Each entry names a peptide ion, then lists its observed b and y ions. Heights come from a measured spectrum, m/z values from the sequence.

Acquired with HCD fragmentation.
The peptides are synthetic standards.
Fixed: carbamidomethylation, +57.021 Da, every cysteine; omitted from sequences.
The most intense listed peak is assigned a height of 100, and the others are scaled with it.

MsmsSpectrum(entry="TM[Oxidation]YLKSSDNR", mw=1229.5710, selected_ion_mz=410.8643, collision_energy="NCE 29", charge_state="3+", mass_to_charge=[175.119, 249.090, 289.162, 289.630, 353.678, 404.189, 410.220, 412.154, 491.221, 491.751, 565.269, 578.253, 706.348, 819.432], i=[22, 24, 88, 2, 27, 16, 21, 11, 32, 32, 17, 100, 58, 17], ann=["y1", "b2", "y2", "y5++", "y6++", "y3", "y7++", "b3", "y4", "y8++", "y9++", "y5", "y6", "y7"])

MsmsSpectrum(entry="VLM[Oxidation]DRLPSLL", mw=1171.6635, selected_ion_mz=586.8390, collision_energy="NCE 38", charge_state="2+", mass_to_charge=[132.102, 213.160, 245.186, 372.707, 429.271, 542.355, 631.323, 698.456, 744.407, 813.483, 928.492, 960.518, 1041.576, 1073.602], i=[78, 54, 53, 8, 33, 11, 64, 22, 53, 59, 100, 83, 20, 19], ann=["y1", "b2", "y2", "b6++", "y4", "y5", "b5", "y6", "b6", "y7", "b8", "y8", "b9", "y9"])

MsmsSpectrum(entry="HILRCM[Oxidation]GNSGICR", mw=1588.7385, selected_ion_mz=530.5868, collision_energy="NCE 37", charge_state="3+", mass_to_charge=[175.119, 251.150, 260.671, 335.150, 448.234, 505.255, 592.287, 670.305, 706.330, 726.847, 763.352], i=[71, 94, 19, 18, 7, 45, 57, 100, 17, 68, 44], ann=["y1", "b2", "b4++", "y2", "y3", "y4", "y5", "y11++", "y6", "y12++", "y7"])

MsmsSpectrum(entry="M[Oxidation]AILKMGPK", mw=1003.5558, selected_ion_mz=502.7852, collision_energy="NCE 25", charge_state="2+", mass_to_charge=[147.113, 219.080, 244.166, 301.187, 332.164, 393.749, 429.267, 432.228, 445.248, 560.323, 673.407, 786.491, 857.528], i=[76, 45, 22, 13, 52, 9, 5, 13, 6, 21, 100, 65, 12], ann=["y1", "b2", "y2", "y3", "b3", "y7++", "y8++", "y4", "b4", "y5", "y6", "y7", "y8"])

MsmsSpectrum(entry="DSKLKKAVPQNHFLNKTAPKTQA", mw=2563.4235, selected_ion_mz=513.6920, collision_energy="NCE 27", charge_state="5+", mass_to_charge=[203.066, 218.114, 272.658, 286.674, 308.177, 319.161, 331.161, 350.721, 358.701, 386.240, 435.774, 444.245, 447.256, 449.589, 452.586, 479.769, 498.612, 536.307, 536.311, 544.309, 548.330, 565.637, 572.340, 574.321, 598.660, 605.351, 609.846, 615.346, 617.020, 622.339, 665.037, 673.881, 674.381, 678.375, 716.394, 735.397, 803.957, 847.952, 860.978, 870.541], i=[7, 5, 23, 2, 3, 5, 3, 22, 4, 6, 34, 10, 6, 10, 3, 5, 8, 16, 16, 100, 5, 47, 9, 15, 5, 9, 16, 42, 27, 5, 6, 8, 11, 4, 12, 4, 4, 3, 9, 7], ann=["b2", "y2", "y5++", "b5++", "y6++", "y3", "b3", "b6++", "y7++", "b7++", "b8++", "b4", "y4", "b12+++", "y12+++", "y9++", "b13+++", "b14+++", "y10++", "y5", "b10++", "y15+++", "b5", "b15+++", "y16+++", "b11++", "y11++", "y6", "b16+++", "y17+++", "y18+++", "b12++", "b18+++", "y12++", "y7", "y13++", "b14++", "y15++", "b15++", "b8"])

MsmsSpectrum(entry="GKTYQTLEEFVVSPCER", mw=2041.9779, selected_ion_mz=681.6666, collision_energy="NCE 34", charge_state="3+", mass_to_charge=[175.119, 186.124, 281.126, 304.162, 324.642, 464.192, 561.245, 578.293, 648.277, 679.341, 747.345, 792.425, 846.414, 921.468, 993.482, 993.485, 1050.510, 1122.525, 1197.579, 1296.647], i=[21, 9, 18, 3, 6, 7, 56, 5, 89, 6, 100, 8, 29, 9, 9, 9, 18, 3, 14, 6], ann=["y1", "b2", "y4++", "y2", "y5++", "y3", "y4", "b5", "y5", "b6", "y6", "b7", "y7", "b8", "y8", "y16++", "b9", "y9", "b10", "b11"])

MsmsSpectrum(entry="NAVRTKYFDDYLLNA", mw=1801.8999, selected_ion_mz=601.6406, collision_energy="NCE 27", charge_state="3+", mass_to_charge=[186.087, 204.098, 285.156, 317.182, 441.257, 542.305, 548.283, 593.329, 605.796, 687.328, 743.870, 800.412, 857.433, 980.531, 1095.558], i=[27, 39, 100, 5, 20, 6, 10, 9, 22, 43, 75, 16, 7, 5, 7], ann=["b2", "y2", "b3", "y3", "b4", "b5", "b9++", "y5", "b10++", "b11++", "b12++", "b13++", "b14++", "b8", "b9"])

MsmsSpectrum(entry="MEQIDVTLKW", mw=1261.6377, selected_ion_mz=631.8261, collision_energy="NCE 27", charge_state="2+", mass_to_charge=[205.097, 261.090, 333.192, 389.149, 446.276, 502.233, 547.324, 646.392, 761.419, 874.503, 930.460, 1002.562, 1131.604], i=[100, 27, 19, 26, 3, 4, 18, 7, 28, 27, 11, 39, 12], ann=["y1", "b2", "y2", "b3", "y3", "b4", "y4", "y5", "y6", "y7", "b8", "y8", "y9"])

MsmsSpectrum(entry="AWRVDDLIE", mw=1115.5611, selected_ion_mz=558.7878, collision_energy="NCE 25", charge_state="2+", mass_to_charge=[148.060, 258.124, 261.145, 372.177, 414.225, 428.719, 485.261, 513.293, 628.320, 743.347, 856.431, 859.452, 969.515], i=[40, 1, 14, 1, 1, 8, 2, 1, 2, 14, 100, 1, 50], ann=["y1", "b2", "y2", "b6++", "b3", "b7++", "b8++", "b4", "b5", "b6", "b7", "y7", "b8"])

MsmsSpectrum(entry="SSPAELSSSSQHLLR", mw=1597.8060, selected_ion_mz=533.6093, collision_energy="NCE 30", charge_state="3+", mass_to_charge=[175.071, 175.119, 269.677, 288.203, 377.222, 401.287, 420.738, 464.254, 507.770, 538.346, 564.312, 628.833, 664.352, 666.405, 712.878, 753.437, 840.469, 927.501, 1014.533, 1127.617, 1256.659], i=[39, 27, 5, 19, 9, 17, 10, 38, 83, 30, 73, 82, 100, 9, 96, 20, 19, 32, 46, 12, 4], ann=["b2", "y1", "y4++", "y2", "y6++", "y3", "y7++", "y8++", "y9++", "y4", "y10++", "y11++", "y12++", "y5", "y13++", "y6", "y7", "y8", "y9", "y10", "y11"])

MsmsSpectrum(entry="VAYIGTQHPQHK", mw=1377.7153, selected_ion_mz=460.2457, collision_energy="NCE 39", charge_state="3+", mass_to_charge=[147.113, 171.113, 284.172, 323.675, 334.176, 412.230, 438.228, 466.738, 509.283, 523.281, 646.342, 875.448, 932.470, 1045.554], i=[20, 42, 42, 2, 8, 8, 6, 23, 100, 9, 15, 8, 42, 9], ann=["y1", "b2", "y2", "y5++", "b3", "y3", "y7++", "y8++", "y4", "y9++", "y5", "y7", "y8", "y9"])

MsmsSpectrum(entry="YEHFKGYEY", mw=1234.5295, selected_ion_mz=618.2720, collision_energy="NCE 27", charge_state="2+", mass_to_charge=[182.081, 293.113, 311.124, 381.682, 430.172, 463.214, 472.219, 474.187, 527.735, 536.740, 577.241, 659.304, 705.336, 762.357, 806.372, 925.420, 943.431, 1054.463, 1072.473], i=[27, 46, 5, 9, 26, 11, 100, 1, 39, 21, 8, 15, 6, 19, 30, 20, 36, 18, 6], ann=["y1", "b2", "y2", "b6++", "b3", "b7++", "y7++", "y3", "b8++", "y8++", "b4", "y5", "b5", "b6", "y6", "b7", "y7", "b8", "y8"])